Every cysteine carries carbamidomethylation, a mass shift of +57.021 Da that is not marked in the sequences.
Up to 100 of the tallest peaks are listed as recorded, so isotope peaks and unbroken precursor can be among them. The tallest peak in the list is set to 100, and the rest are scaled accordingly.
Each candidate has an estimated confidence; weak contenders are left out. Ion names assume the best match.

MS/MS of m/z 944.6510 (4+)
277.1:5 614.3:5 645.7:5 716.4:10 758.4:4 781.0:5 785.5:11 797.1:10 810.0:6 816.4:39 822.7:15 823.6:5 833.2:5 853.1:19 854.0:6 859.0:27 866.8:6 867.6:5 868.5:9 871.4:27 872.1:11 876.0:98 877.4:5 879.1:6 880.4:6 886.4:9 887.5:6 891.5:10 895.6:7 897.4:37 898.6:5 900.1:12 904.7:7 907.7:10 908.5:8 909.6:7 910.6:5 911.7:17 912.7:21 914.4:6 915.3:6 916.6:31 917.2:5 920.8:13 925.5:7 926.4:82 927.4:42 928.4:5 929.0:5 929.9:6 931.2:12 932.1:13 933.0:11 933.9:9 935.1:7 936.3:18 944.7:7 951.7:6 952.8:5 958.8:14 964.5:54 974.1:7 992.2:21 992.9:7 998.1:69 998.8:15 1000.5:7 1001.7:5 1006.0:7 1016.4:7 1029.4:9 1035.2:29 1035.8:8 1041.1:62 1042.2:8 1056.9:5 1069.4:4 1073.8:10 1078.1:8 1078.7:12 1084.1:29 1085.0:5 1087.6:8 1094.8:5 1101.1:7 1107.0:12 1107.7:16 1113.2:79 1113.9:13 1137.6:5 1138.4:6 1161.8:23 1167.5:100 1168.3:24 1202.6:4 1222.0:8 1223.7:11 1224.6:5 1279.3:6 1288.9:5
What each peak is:
ion	m/z
y31(3+) or b31(3+)	1167.5
y25(3+)	926.4
y30(3+)	1113.2
y27(3+)	998.1
y28(3+)	1041.1
y26(3+)	964.5
y24(3+)	897.4
y29(3+)	1084.1
y23(3+)	859.0
y15(2+)	822.7
b6	785.5
y22(2+)	1223.7
y21(3+)	797.1
y19(3+)	716.4
y19(2+)	1073.8
b7	886.4
b7-18	868.5
b9	1087.6
b8	1000.5
y17(2+)	951.7
b7 13C	887.5
b8 13C	1001.7
y5	614.3
b2	277.1
b9-18	1069.4
b10	1202.6
Likeliest peptide: IYYSEETNSDQGNEDEEEPKETSGSTELHSNEK
Confidence in the match: 99%
Close rivals: none
Modifications: none; Chemical formula: C154H231N41O70; Monoisotopic mass: 3774.5776 Da; Intensity explained: 44%; Order not fixed by the main ion series: I1-Y2, N13-E14, D15-E16, P19-L28, H29-K33

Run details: Biological source: Equus caballus. The proteins underwent trypsin digestion. MS/MS acquired on Orbitrap Fusion. Fragment m/z values are accurate only to about 0.5.